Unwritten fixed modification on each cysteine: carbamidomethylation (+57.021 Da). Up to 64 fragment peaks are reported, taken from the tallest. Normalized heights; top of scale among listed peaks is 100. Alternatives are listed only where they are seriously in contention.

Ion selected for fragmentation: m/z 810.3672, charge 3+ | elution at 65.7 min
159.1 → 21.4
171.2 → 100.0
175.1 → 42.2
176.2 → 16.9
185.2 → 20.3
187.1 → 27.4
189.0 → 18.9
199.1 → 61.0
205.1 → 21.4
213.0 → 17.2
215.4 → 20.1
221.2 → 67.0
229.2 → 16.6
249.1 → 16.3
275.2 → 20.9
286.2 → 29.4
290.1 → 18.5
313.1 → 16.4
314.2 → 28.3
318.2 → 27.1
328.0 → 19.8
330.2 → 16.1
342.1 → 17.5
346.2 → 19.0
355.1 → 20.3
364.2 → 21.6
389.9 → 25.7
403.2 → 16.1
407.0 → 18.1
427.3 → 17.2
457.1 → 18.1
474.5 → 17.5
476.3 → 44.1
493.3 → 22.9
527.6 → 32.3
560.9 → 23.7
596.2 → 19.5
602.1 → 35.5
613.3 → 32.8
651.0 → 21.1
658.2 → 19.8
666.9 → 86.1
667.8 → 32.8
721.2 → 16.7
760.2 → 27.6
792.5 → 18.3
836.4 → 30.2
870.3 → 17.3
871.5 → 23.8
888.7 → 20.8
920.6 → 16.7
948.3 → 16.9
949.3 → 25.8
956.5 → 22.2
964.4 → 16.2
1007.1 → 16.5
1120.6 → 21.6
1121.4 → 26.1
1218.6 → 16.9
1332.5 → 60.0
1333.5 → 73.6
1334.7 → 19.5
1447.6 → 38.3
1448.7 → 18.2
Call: VVSTFGVEYDPDTMQFHWDR (confidence 0.99)
PTMs: none | Formula: C110H153N27O34S | Theoretical neutral mass: 2428.0794 Da | Mass error: +0.2 ppm | Matched intensity: 42% | Source protein: Chromodomain-helicase-DNA-binding protein 8 (CHD8, Q9HCK8) | Location: 1809-1828 | Species: Homo sapiens
Peaks accounted for: 159.1 (immonium W), 171.2 (a2), 175.1 (y1), 199.1 (b2), 286.2 (b3), 290.1 (y2), 476.3 (y3), 560.9 (y8++), 596.2 (y4-NH3), 613.3 (y4), 666.9 (y10++), 760.2 (y5), 870.3 (y13++ or y6-H2O), 871.5 (y6-NH3), 948.3 (y15++), 964.4 (b9-H2O), 1120.6 (y8), 1218.6 (y9-NH3), 1332.5 (y10), 1447.6 (y11), 1448.7 (y11 M+1)

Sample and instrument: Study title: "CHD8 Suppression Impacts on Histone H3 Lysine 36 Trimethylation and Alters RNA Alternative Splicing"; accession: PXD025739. The biological material was derived from Homo sapiens. The sample: strain: iPSC-derived neural progenitor line GM8330-8; material: nuclear fraction; treatment: CHD8 immunoprecipitation (antibody NB100-60418, C-terminal); extract: co-immunoprecipitate, in-gel trypsin digest. The protease used was trypsin. These are HCD spectra acquired on Orbitrap Fusion. The fragment scans are low resolution (about ±0.5 m/z).